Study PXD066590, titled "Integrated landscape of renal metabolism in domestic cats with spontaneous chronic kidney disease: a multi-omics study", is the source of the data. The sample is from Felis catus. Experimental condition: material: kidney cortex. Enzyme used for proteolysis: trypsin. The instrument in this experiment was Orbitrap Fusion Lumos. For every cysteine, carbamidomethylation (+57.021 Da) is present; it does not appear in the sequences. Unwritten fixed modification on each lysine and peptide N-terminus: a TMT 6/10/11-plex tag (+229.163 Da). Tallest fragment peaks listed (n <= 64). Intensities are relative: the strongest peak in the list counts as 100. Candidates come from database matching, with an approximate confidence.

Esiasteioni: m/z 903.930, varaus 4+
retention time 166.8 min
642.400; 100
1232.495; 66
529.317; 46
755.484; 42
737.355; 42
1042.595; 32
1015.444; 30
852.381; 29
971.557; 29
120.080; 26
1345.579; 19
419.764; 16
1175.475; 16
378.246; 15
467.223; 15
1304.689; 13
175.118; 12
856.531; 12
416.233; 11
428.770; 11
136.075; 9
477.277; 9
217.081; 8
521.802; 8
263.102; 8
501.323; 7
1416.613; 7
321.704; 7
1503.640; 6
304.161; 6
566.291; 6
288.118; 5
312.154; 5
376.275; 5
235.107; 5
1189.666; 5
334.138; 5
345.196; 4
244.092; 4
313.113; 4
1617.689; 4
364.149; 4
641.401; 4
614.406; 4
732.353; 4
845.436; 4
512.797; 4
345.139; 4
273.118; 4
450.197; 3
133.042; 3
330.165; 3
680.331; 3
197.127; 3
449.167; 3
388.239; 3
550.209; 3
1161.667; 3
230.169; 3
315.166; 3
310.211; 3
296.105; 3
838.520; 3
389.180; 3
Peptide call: DAILLTDAFDFTDQSLNSALGCYDGNVYER
P(correct): 99%
Modified residues: only the fixed ones
Molecular formula: C155[13C]4H239N38[15N]O55S
Monoisotopic mass: 3611.6929 Da
Intensity explained: 87%
Bond coverage: 24 of 29
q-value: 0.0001
Source protein: Acyl-coenzyme A oxidase (ACOX2, A0ABI7YSE2)
Species: Felis catus
Residues whose order the peaks leave open: F11-L16
Peak labels:
642.400; 100 = b4
1232.495; 66 = y10
529.317; 46 = b3
755.484; 42 = b5
737.355; 42 = y6
1042.595; 32 = b8
1015.444; 30 = y8
852.381; 29 = y7
971.557; 29 = b7
120.080; 26 = immonium F
1345.579; 19 = y11
419.764; 16 = unassigned
1175.475; 16 = y9
378.246; 15 = unassigned
467.223; 15 = y3
1304.689; 13 = b10
175.118; 12 = y1
856.531; 12 = b6
416.233; 11 = b2
428.770; 11 = unassigned
136.075; 9 = immonium Y
477.277; 9 = unassigned
217.081; 8 = internal TD
521.802; 8 = unassigned
263.102; 8 = internal FD
501.323; 7 = a3
1416.613; 7 = y12
321.704; 7 = unassigned
1503.640; 6 = y13
304.161; 6 = y2
566.291; 6 = y4
288.118; 5 = internal TDA
312.154; 5 = internal LTD-H2O
376.275; 5 = unassigned
235.107; 5 = internal FD-CO
1189.666; 5 = b9
334.138; 5 = internal DAF
345.196; 4 = b1
244.092; 4 = internal DQ
313.113; 4 = unassigned
1617.689; 4 = y14
364.149; 4 = internal DFT
641.401; 4 = unassigned
614.406; 4 = a4
732.353; 4 = unassigned
845.436; 4 = unassigned
512.797; 4 = unassigned
345.139; 4 = internal TDQ
273.118; 4 = internal NSA
450.197; 3 = y3-NH3
133.042; 3 = immonium C(cam)
330.165; 3 = internal LTD
680.331; 3 = y5
197.127; 3 = unassigned
449.167; 3 = internal DAFD
388.239; 3 = a2
550.209; 3 = unassigned
1161.667; 3 = a9
230.169; 3 = whole tag
315.166; 3 = internal SLN
310.211; 3 = unassigned
296.105; 3 = unassigned
838.520; 3 = b6-H2O
389.180; 3 = unassigned